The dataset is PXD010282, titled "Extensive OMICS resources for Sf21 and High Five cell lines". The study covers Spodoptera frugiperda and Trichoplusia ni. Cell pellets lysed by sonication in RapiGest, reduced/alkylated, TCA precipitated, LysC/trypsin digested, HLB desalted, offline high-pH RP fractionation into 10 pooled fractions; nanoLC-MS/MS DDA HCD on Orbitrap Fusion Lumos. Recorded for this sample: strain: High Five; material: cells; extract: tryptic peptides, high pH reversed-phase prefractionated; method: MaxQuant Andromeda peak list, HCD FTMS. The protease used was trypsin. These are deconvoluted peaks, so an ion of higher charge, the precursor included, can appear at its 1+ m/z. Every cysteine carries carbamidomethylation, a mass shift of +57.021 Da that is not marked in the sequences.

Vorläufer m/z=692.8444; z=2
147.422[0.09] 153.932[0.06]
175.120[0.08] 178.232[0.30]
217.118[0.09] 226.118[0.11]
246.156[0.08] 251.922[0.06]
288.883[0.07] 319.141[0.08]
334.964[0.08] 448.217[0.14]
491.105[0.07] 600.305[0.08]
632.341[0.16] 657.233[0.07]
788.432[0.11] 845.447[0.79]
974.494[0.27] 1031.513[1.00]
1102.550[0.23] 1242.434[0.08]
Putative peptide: AGGPAGEGGVALGSER
Certainty: 0.99
Other possibilities: nothing close
Modified residues: none | Chemical formula: C56H93N19O22 | Calculated mass: 1383.6743 Da | Precursor error: -0.0 ppm | Intensity explained: 72% | From protein: Kinesin-like protein KIF21A (LOC113502230, A0A7E5WFQ2) | Position in protein: 31-46 | Taxon: Trichoplusia ni | Precursor neutral mass: 1383.674 Da
Annotated peaks: 175.120 y1; 226.118 GPA internal; 448.217 y4; 600.305 y13++; 632.341 y6; 788.432 y8; 845.447 y9; 974.494 y10; 1031.513 y11; 1102.550 y12